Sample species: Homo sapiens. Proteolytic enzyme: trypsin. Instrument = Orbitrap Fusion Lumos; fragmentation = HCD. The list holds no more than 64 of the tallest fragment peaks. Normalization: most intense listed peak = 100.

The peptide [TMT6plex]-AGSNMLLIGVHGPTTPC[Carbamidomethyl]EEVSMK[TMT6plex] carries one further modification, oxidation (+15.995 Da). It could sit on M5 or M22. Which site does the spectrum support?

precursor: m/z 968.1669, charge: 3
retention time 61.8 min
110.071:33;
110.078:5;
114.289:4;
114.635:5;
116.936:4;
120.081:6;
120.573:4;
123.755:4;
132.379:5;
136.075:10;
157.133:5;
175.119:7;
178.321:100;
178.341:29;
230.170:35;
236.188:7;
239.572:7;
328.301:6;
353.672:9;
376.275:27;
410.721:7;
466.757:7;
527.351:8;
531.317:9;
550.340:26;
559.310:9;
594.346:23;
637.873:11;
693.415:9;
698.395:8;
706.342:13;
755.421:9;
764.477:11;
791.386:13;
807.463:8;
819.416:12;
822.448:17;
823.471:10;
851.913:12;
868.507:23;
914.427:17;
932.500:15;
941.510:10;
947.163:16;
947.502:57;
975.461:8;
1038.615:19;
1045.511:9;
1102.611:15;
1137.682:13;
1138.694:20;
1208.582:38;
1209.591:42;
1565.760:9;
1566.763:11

The site that agrees with y3 at 594.346, y5 at 822.448 and y8 at 1208.582 is M5 and not M22. The modification lies on M5, hence [TMT6plex]-AGSNM[Oxidation]LLIGVHGPTTPC[Carbamidomethyl]EEVSMK[TMT6plex].

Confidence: secure
Annotated peaks:
110.071,imm H
230.170,whole tag
376.275,y1
559.310,b4
594.346,y3
693.415,y4
698.395,b12²⁺
706.342,b5
755.421,b6-CH4SO
819.416,b6
822.448,y5
868.507,b7-CH4SO
932.500,b7
1038.615,b9-CH4SO
1102.611,b9
1137.682,b10-CH4SO
1208.582,y8
1209.591,y8 isotope